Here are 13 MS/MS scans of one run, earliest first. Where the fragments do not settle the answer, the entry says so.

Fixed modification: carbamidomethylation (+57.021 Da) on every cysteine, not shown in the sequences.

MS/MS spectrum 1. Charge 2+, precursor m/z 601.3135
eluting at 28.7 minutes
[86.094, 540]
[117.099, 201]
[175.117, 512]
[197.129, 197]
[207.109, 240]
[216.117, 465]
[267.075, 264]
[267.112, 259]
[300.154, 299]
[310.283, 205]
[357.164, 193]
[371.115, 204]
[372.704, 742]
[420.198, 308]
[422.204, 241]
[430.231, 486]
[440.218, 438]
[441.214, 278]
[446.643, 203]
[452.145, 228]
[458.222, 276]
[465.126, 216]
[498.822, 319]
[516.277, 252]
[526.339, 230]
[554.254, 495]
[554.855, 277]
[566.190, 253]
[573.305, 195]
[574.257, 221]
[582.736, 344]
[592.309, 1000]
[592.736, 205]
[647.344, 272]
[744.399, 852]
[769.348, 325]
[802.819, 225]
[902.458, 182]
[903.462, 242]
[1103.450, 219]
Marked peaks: 86.094 L/I immonium; 175.117 y1; 300.154 b3; 372.704 y7^2; 430.231 a5; 440.218 b5-H2O; 458.222 b5; 573.305 y5-NH3; 592.309 precursor-H2O^2; 647.344 y6; 744.399 y7; 902.458 y9
Possible identities: {"LGEGTPGTSINR": "strong"}
Molecular formula: C49H84N16O19; Mass error: +2.1 ppm; Bond coverage: 4 of 11; Protein match: acetyl-CoA C-acyltransferase (paaJ, I3R638); Species: Haloferax mediterranei

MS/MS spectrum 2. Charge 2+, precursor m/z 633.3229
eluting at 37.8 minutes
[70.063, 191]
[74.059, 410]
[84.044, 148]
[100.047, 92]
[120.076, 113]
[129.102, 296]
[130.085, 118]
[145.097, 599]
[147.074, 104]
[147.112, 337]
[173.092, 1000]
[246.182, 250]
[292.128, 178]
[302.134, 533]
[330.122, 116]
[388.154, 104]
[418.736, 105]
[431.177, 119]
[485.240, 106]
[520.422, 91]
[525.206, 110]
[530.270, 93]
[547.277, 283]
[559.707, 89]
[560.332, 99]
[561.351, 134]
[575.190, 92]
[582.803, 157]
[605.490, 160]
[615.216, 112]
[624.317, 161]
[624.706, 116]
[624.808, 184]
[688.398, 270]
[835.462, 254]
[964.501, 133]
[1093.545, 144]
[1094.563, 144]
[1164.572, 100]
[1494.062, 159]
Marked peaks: 74.059 a1; 84.044 E-H2O immonium; 129.102 y1-H2O; 130.085 y1-NH3; 145.097 a2; 147.112 y1; 173.092 b2; 246.182 y2; 302.134 b3; 431.177 b4; 547.277 y9^2; 560.332 y5; 582.803 y10^2; 624.317 precursor-H2O^2; 624.808 precursor-NH3^2; 688.398 y6; 835.462 y7; 964.501 y8; 1093.545 y9; 1164.572 y10
Possible identities: {"TAEEFQNTVVK": "very strong"}
Molecular formula: C55H88N14O20; Mass error: +1.0 ppm; Bond coverage: 8 of 10

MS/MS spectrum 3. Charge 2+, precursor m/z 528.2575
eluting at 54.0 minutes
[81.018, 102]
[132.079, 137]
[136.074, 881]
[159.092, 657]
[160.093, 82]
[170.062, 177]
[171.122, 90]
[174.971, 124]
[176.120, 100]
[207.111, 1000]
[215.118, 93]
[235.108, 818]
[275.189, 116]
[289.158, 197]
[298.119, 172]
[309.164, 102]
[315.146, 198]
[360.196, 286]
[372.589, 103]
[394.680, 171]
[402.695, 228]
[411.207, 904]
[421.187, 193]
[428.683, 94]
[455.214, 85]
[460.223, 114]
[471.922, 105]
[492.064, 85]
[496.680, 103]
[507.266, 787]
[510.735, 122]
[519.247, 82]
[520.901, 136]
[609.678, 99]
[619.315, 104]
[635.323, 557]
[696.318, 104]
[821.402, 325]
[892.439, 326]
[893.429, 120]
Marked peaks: 136.074 Y immonium; 159.092 W immonium; 160.093 W immonium+i; 207.111 a2; 215.118 y2-NH3; 235.108 b2; 289.158 y3; 315.146 int. WQ; 360.196 y4; 402.695 y7-NH3^2; 411.207 y7^2; 421.187 b3; 507.266 y5; 519.247 precursor-H2O^2; 635.323 y6; 696.318 b5; 821.402 y7; 892.439 y8
Possible identities: {"YAWQFAGGR": "very strong"}
Molecular formula: C50H66N14O12; Mass error: +1.9 ppm; Bond coverage: 6 of 8

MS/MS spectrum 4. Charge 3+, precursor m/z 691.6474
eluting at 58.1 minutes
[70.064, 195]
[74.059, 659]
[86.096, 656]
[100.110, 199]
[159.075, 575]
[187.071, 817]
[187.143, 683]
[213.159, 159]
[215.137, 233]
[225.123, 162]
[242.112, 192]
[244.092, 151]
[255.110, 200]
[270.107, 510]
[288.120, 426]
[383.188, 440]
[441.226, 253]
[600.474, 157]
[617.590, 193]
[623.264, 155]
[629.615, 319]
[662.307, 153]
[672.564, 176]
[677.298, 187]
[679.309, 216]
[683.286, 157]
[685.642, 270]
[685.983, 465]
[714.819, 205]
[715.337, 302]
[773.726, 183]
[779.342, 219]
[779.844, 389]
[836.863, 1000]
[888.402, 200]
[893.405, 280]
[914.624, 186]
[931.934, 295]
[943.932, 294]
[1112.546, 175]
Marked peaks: 74.059 T immonium; 86.096 L/I immonium; 159.075 a2; 187.071 b2; 187.143 int. TI-CO; 215.137 int. TI; 270.107 b3-H2O; 288.120 b3; 383.188 b4-H2O; 441.226 y3; 679.309 y11^2; 685.642 precursor-H2O^3; 714.819 y12^2; 779.342 y13^2; 779.844 y13^2+i; 836.863 y14^2; 893.405 y15^2; 943.932 y16^2
Possible identities: {"DATIDEAIETCVQADHER": "strong"}
Molecular formula: C83H133N25O35S; Mass error: +4.2 ppm; Bond coverage: 7 of 17

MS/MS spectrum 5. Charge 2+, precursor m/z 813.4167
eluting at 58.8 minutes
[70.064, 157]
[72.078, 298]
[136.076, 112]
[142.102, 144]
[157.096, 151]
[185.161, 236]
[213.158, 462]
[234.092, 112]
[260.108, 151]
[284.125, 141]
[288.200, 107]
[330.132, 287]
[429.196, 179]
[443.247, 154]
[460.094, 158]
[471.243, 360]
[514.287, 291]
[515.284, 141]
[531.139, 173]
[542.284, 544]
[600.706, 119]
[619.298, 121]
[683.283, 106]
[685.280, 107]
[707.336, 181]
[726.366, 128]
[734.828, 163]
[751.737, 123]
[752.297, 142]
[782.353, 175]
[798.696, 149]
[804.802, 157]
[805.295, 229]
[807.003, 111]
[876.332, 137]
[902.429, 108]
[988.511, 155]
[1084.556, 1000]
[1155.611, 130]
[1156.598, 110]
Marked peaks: 70.064 P immonium; 72.078 V immonium; 185.161 a2; 213.158 b2; 288.200 y2; 443.247 a4; 471.243 b4; 514.287 a5; 542.284 b5; 619.298 y5; 707.336 y13^2; 726.366 b7; 1084.556 y10; 1155.611 y11
Possible identities: {"VIEEAPSPALSEDLR": "strong"}
Molecular formula: C70H116N18O26; Mass error: -7.4 ppm; Bond coverage: 6 of 14; Protein match: Propionyl-CoA carboxylase, biotin carboxylase and biotin-carboxyl carrier subunit (pccA, I3R7G3); Species: Haloferax mediterranei

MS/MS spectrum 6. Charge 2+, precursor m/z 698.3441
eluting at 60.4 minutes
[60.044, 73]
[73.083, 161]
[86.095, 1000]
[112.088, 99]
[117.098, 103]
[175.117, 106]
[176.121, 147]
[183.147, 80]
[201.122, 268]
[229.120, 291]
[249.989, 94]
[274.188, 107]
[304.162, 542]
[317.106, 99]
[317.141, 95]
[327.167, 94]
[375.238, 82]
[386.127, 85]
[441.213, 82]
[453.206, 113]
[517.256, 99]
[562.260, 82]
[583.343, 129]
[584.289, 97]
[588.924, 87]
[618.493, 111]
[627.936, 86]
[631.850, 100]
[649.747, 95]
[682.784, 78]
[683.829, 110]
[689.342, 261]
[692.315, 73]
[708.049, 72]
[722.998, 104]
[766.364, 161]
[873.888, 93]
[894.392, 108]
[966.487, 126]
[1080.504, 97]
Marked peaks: 60.044 S immonium; 86.095 L/I immonium; 112.088 R-NH3 immonium; 175.117 y1; 201.122 a2; 229.120 b2; 274.188 y2; 584.289 y11^2; 689.342 precursor-H2O^2; 766.364 y6; 966.487 y8
Possible identities: {"LDSGGSLTDFEVR": "strong"}
Molecular formula: C59H94N16O23; Mass error: +4.2 ppm; Bond coverage: 5 of 12

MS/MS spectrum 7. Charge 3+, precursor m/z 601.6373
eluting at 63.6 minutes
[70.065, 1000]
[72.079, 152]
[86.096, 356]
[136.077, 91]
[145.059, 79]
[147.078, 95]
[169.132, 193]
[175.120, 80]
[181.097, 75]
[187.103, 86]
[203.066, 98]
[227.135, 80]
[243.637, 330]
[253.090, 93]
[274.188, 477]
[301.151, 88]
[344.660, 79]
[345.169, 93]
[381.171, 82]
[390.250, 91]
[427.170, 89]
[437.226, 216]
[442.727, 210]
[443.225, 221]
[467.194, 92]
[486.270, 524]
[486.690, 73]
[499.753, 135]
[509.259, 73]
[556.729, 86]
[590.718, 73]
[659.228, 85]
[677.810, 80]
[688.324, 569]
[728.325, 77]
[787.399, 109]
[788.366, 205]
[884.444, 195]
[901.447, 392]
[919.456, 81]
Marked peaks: 70.065 P immonium; 72.079 V immonium; 86.096 L/I immonium; 175.120 y1; 203.066 int. SD; 243.637 y4^2; 274.188 y2; 301.151 y5^2; 344.660 y6^2; 442.727 y8^2; 443.225 y8^2+i; 486.270 y4; 499.753 b9-H2O^2; 688.324 y6; 787.399 y7; 788.366 b7-H2O; 884.444 y8; 901.447 b8-H2O; 919.456 b8
Possible identities: {"EPLDVHDLPVSDPDVR": "strong"}
Molecular formula: C78H123N21O28; Mass error: +3.0 ppm; Bond coverage: 7 of 15

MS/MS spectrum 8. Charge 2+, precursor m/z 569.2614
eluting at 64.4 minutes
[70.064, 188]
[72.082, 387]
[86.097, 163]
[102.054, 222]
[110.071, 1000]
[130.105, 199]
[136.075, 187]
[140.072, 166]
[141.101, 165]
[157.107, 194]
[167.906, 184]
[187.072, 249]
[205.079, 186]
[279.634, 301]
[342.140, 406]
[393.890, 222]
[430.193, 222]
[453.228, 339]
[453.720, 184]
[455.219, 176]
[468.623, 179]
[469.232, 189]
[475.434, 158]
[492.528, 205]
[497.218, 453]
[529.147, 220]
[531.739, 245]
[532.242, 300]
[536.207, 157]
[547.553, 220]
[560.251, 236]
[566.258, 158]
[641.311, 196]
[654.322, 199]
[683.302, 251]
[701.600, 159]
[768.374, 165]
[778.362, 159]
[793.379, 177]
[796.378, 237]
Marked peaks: 86.097 L/I immonium; 102.054 E immonium; 110.071 H immonium; 187.072 y2-H2O; 205.079 y2; 342.140 y3; 455.219 y4; 497.218 b4; 531.739 b8^2; 532.242 b8^2+i; 560.251 precursor-H2O^2; 641.311 y5; 683.302 b5; 778.362 y6; 796.378 b6
Possible identities: {"(pyro)-QTFHWLHEG": "very strong"}
Molecular formula: C54H68N14O14; Mass error: +3.8 ppm; Bond coverage: 6 of 8

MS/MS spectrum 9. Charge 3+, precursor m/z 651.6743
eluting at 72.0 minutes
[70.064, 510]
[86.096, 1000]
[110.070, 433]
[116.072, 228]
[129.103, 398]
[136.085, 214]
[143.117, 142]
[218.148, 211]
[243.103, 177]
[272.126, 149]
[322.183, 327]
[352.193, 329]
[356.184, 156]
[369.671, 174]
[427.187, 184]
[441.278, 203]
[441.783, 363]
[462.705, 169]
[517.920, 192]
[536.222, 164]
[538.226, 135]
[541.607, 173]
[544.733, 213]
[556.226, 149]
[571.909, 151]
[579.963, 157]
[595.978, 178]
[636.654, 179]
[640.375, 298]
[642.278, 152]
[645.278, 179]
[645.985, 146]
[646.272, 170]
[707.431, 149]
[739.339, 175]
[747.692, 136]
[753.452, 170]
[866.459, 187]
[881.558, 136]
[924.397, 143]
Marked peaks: 70.064 P immonium; 86.096 L/I immonium; 143.117 a2; 272.126 int. VGD; 441.278 y9^2; 645.985 precursor-NH3^3; 881.558 y9
Possible identities: {"AVGDAEEAEAEPVGAVGLLR": "weak"}

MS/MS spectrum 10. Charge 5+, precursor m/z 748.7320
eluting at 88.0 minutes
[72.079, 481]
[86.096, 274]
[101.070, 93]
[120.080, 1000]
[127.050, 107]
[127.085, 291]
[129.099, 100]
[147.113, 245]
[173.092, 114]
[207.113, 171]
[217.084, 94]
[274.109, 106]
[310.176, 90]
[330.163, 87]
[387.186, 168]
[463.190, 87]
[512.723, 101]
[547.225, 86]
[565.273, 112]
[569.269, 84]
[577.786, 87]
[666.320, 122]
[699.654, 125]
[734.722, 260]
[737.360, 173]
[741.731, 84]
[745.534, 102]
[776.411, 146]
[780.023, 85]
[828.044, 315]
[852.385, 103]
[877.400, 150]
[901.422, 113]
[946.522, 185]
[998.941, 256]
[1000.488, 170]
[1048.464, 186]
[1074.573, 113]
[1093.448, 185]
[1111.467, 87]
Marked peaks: 72.079 V immonium; 86.096 L/I immonium; 120.080 F immonium; 147.113 y1; 173.092 int. TA; 310.176 y2; 330.163 int. SEL; 387.186 int. DVTA; 512.723 b11^2; 547.225 b12-H2O^2; 565.273 b6; 666.320 b7; 737.360 b8; 780.023 y21^3; 828.044 y23^3; 852.385 b9; 877.400 y15^2; 998.941 y18^2; 1048.464 y19^2; 1093.448 b12-H2O; 1111.467 b12
Possible identities: {"GGVHDVTADDGSFGSELVGDAGHTFEHTFDSEGVYK": "strong"}
Molecular formula: C162H231N43O60; Mass error: -2.9 ppm; Bond coverage: 13 of 35; Protein match: Halocyanin (hcp5, I3R6L9); Species: Haloferax mediterranei

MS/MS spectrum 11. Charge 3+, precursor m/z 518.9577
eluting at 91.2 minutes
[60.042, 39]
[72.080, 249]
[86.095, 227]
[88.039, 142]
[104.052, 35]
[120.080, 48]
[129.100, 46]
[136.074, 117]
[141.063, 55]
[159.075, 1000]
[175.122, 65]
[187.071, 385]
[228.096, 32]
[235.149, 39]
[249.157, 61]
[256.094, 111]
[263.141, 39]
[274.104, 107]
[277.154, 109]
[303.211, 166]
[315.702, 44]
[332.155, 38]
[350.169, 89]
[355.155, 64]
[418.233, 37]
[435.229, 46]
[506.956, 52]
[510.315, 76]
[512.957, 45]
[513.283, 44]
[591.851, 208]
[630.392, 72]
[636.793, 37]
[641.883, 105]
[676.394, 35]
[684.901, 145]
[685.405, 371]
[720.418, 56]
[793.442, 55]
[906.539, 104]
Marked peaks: 72.080 V immonium; 86.095 L/I immonium; 88.039 a1; 136.074 Y immonium; 159.075 a2; 175.122 y1; 187.071 b2; 256.094 b3-H2O; 263.141 int. VY; 274.104 b3; 277.154 int. YL; 303.211 y2; 315.702 y5^2; 350.169 int. SVY; 355.155 b4-H2O; 418.233 y3; 510.315 y8^2; 512.957 precursor-H2O^3; 513.283 precursor-NH3^3; 591.851 y9^2; 630.392 y5; 676.394 y11-NH3^2; 684.901 y11^2; 720.418 y12^2; 793.442 y6; 906.539 y7
Possible identities: {"DASVYLLYVLDKR": "very strong"}
Molecular formula: C72H115N17O21; Mass error: +3.8 ppm; Bond coverage: 11 of 12; Protein match: Universal stress protein (uspA, I3R6W5); Species: Haloferax mediterranei

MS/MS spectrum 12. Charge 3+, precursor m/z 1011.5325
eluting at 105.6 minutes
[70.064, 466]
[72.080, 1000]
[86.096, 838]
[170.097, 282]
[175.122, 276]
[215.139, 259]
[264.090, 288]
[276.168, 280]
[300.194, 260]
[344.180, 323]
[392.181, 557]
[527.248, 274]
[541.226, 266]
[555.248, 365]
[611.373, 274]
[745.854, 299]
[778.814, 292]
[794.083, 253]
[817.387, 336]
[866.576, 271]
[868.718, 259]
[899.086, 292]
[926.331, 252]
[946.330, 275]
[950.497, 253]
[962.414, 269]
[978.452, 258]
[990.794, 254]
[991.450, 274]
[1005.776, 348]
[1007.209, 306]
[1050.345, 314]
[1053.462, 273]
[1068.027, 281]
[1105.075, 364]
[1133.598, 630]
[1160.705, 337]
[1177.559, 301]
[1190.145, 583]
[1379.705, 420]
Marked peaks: 70.064 P immonium; 72.080 V immonium; 86.096 L/I immonium; 392.181 b3; 527.248 a4; 555.248 b4; 1105.075 y20^2; 1133.598 y21^2; 1190.145 y22^2; 1379.705 b25^2
Possible identities: {"YIDYVLGYGPLLYGHDIPEPIQAAVQK": "weak"}

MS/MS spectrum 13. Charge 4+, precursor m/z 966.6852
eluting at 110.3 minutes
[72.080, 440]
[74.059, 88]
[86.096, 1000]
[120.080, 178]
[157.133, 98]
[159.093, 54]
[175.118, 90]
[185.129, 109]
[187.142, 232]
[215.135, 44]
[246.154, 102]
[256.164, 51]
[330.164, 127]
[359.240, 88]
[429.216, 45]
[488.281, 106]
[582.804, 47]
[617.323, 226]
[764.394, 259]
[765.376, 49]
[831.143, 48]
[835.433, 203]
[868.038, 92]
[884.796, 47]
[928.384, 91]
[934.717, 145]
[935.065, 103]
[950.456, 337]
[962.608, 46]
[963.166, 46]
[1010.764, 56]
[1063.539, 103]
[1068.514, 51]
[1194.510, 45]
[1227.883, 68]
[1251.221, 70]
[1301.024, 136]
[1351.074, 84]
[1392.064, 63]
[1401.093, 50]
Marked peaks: 72.080 V immonium; 74.059 T immonium; 86.096 L/I immonium; 120.080 F immonium; 157.133 a2; 159.093 W immonium; 175.118 y1; 185.129 b2; 246.154 y2; 256.164 b3; 330.164 int. TLD; 359.240 y3; 488.281 y4; 582.804 y10^2; 617.323 y5; 764.394 y6; 835.433 y7; 950.456 y8; 1063.539 y9; 1068.514 b11; 1301.024 b23^2; 1392.064 b25-H2O^2; 1401.093 b25^2
Possible identities: {"IAAAADDHGVFLWCDMEDHETTDVTLDAFEELAR": "strong"}
Molecular formula: C167H247N43O59S2; Mass error: +0.7 ppm; Bond coverage: 14 of 33; Protein match: proline dehydrogenase (yusM, I3R1E5); Species: Haloferax mediterranei

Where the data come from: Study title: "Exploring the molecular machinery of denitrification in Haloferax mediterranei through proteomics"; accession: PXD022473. The sample originates from Haloferax mediterranei ATCC 33500. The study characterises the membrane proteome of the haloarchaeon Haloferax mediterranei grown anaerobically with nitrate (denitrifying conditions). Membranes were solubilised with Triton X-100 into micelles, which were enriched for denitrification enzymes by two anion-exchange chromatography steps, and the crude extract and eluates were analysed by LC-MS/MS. Sample conditions: strain: R-4 (ATCC 33500); material: membrane fraction (detergent micelles); genotype: wild type; treatment: anaerobic with 50 mM nitrate (denitrifying); time: 6 days anaerobic incubation; medium: 20% salt water with 0.5% yeast extract; extract: Triton X-100 solubilised membrane proteins; method: reversed-phase peptide LC, positive ESI QTOF, Auto MS/MS. enzyme=trypsin. Precursor fragmentation: CID.